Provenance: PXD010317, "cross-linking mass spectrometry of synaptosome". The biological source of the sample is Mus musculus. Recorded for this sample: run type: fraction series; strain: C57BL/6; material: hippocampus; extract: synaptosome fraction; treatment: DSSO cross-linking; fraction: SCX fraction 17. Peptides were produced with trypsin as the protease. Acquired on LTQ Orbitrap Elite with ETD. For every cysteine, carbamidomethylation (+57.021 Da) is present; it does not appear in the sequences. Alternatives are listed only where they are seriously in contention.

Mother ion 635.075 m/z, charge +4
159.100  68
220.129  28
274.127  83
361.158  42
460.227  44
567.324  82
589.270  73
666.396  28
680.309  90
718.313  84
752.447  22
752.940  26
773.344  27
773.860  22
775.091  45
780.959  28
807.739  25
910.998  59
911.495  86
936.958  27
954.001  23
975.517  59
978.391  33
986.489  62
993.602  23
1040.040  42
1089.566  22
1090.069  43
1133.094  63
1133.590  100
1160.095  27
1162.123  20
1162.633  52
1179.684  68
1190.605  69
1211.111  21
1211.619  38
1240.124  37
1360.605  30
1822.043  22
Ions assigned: 159.100 z1 | 274.127 z2 | 361.158 z3 | 460.227 z4 | 589.270 z5 | 718.313 z6 | 978.391 z8 | 680.309 z12^2+ | 773.344 z13^2+ | 936.958 z16^2+ | 986.489 z17^2+ | 1160.095 z20^2+ | 220.129 c2 | 567.324 c5 | 666.396 c6 | 993.602 c9 | 1179.684 c10 | 752.447 c13^2+ | 780.959 c14^2+ | 910.998 c16^2+ | 975.517 c17^2+ | 1040.040 c18^2+ | 1089.566 c19^2+ | 1133.094 c20^2+ | 1190.605 c21^2+ | 911.495 c16^2+ M+1 | 1090.069 c19^2+ M+1 | 1133.590 c20^2+ M+1
Assignment: TTIPHVLLTWRPAGMEEEVSDR
Confidence in the match: confident
Modifications: none
Chemical formula: C111H177N31O35S
Calculated mass: 2536.2744 Da
Matched intensity: 80%
Stretches of unproven order: I3-H5, L7-T9, R11-A13, M15-E16